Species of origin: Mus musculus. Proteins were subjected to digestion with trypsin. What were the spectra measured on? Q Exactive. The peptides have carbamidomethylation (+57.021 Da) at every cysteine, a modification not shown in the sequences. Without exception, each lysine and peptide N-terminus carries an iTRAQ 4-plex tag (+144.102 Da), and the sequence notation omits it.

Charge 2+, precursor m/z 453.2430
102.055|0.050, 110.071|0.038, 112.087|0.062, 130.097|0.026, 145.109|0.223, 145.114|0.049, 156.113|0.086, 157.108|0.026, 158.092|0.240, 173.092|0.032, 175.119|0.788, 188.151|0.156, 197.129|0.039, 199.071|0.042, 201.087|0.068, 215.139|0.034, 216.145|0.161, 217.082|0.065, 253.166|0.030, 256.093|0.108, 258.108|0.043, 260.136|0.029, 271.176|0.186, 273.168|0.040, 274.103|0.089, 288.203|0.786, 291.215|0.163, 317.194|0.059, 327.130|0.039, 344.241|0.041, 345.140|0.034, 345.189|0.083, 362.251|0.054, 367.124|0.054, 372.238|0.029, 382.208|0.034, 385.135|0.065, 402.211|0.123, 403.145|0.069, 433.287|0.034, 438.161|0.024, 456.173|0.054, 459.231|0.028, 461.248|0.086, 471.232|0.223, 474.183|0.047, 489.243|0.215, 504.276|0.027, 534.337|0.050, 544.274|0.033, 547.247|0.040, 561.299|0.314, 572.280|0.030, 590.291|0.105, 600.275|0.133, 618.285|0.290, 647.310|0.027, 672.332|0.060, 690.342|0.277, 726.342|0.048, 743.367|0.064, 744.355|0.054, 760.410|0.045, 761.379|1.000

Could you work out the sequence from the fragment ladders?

The neutral mass of the precursor (m/z 453.2430, 2+) is 904.471 Da.

y series read C-terminus first; origin at water plus a proton (19.018):
y1 175.119: +156.101 = R
y2 288.203: +113.084 = L/I
y4 504.276: +216.073 = a gap that fits D + T, or E + S (order open)
y5 561.299: +57.023 = G
y6 690.342: +129.043 = E
From the final y ion to the full peptide (MH+): 215.14 = A with the terminal +144.10

The b ions, taken from the N-terminus, build up from a proton (1.007):
b1 216.145: +215.138 = A with the terminal +144.10
b2 345.189: +129.044 = E
b3 402.211: +57.022 = G
b4 489.243: +87.032 = S
b5 618.285: +129.042 = E
Delta mass, final b ion to full peptide (MH+ minus water): 269.18 = a gap that fits L/I + R (order open)

Sequence matched: AEGSEIR (theoretical mass 904.474 Da). The mass differences alone cannot distinguish L from I.

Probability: 99%
Fragment matches:
imm(E)	102.055
imm(R-NH3)	112.087
intact tag	145.109
y1-H2O+	157.108
y1-NH3+	158.092
y1+	175.119
a1+	188.151
internal SE-H2O	199.071
b1+	216.145
internal SE	217.082
internal EGS-H2O	256.093
y2-NH3+	271.176
internal EGS	274.103
y2+	288.203
a2+	317.194
b2+	345.189
b3+	402.211
internal EGSE	403.145
a4+	461.248
b4-H2O+	471.232
b4+	489.243
y4+	504.276
y5-NH3+	544.274
y5+	561.299
a5+	590.291
b5-H2O+	600.275
b5+	618.285
y6-H2O+	672.332
y6+	690.342